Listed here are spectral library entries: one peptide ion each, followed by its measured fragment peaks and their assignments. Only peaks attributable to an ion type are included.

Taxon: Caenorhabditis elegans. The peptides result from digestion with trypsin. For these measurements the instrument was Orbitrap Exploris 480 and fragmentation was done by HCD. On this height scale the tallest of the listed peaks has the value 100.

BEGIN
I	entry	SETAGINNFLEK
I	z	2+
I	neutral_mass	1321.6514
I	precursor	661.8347
m/e       RA        Annotation
120.080   30        immonium F
129.102   29        y1-H2O
130.086   14        y1-NH3
143.117   13        internal GI-CO
145.097   27        internal TA-CO
147.112   41        y1
171.112   8         internal GI
173.092   15        internal TA
189.086   62        a2
217.081   89        b2
230.113   12        internal TAG
258.145   9         y2-H2O
276.157   14        y2
300.118   31        b3-H2O
318.128   29        b3
371.155   13        b4-H2O
376.160   8         internal NNF
389.237   12        y3
428.177   12        b5-H2O
536.308   11        y4
650.347   12        y5
764.393   48        y6
917.472   7         y8-NH3
934.494   100       y8
1005.532  45        y9
1106.585  41        y10
END
Confidence: 0.99

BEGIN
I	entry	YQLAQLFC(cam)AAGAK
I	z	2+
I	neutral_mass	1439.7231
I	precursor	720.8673
m/e       RA        Annotation
129.102   16        y1-H2O
136.075   90        immonium Y
147.113   8         y1
275.101   20        b2-NH3
275.167   13        y3
292.127   100       b2
405.211   19        b3
577.273   15        y6
724.335   37        y7
837.428   27        y8
948.452   9         y9-NH3
965.481   23        y9
1036.523  60        y10
1149.605  56        y11
END
Confidence: 0.99

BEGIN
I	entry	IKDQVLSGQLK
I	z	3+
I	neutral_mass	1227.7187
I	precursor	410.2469
m/e       RA        Annotation
129.101   25        y1-H2O
130.086   4         y1-NH3
147.112   13        y1
242.185   7         b2
260.196   14        y2
273.118   23        internal SGQ
292.674   3         b5^2
343.159   10        internal DQV
371.227   5         y3-NH3
386.203   11        internal LSGQ
445.274   18        y4
468.241   7         b4-NH3
471.256   6         internal KDQV
485.270   13        b4
532.306   100       y5
549.315   4         y10-H2O^2
558.322   9         y10^2
567.313   8         b5-NH3
584.336   23        b5
627.373   3         y6-H2O
645.389   40        y6
744.456   4         y7
END
Confidence: 0.99

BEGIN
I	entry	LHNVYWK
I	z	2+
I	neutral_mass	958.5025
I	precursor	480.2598
m/e       RA        Annotation
129.101   8         y1-H2O
130.085   4         y1-NH3
136.075   100       immonium Y
147.113   7         y1
159.091   4         immonium W
223.154   4         a2
251.149   9         b2
333.192   4         y2
377.179   3         internal NVY
464.261   2         b4
496.248   4         y3
627.326   2         b5
709.362   6         y5
END
Confidence: 0.90